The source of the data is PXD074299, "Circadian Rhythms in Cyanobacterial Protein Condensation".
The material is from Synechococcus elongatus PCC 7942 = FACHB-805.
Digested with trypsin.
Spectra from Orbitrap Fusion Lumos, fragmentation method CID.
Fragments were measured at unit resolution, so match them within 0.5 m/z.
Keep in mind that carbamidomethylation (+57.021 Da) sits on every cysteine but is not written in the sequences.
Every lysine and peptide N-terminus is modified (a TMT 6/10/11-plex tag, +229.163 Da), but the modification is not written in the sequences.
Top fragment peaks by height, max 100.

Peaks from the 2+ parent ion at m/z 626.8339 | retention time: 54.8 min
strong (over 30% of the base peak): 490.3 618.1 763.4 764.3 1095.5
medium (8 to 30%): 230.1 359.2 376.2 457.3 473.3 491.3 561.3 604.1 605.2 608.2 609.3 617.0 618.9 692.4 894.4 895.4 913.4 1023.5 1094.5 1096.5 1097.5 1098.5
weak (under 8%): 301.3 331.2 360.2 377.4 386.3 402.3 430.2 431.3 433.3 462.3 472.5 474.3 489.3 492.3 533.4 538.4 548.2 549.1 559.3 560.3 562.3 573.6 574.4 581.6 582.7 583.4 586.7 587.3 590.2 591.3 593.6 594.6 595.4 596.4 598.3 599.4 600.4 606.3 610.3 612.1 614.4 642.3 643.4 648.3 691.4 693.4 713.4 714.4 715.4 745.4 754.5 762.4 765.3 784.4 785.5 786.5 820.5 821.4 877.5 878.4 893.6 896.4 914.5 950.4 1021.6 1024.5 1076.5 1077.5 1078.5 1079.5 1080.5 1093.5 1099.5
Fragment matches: 376.2 y1+, 490.3 y2+, 605.2 y3+, 692.4 y4+, 894.4 y6+, 359.2 b1+, 561.3 b3+, 648.3 b4+, 473.3 y2-NH3+, 587.3 y3-H2O+, 331.2 a1+, 462.3 a2+, 533.4 a3+, 763.4 y5+ or b5+, 618.1 prec-H2O++, 360.2 b1+ iso1, 377.4 y1+ iso1, 474.3 y2-NH3+ iso1, 491.3 y2+ iso1, 562.3 b3+ iso1, 606.3 y3+ iso1, 693.4 y4+ iso1
Matches:
  EMASDNK 99%
Modifications: only the fixed ones | Chemical formula: C46[13C]8H91N11[15N]2O18S | Calculated monoisotopic mass: 1251.6535 Da | Backbone bonds with an ion: 5 of 6 | Observed mass: 1251.653 Da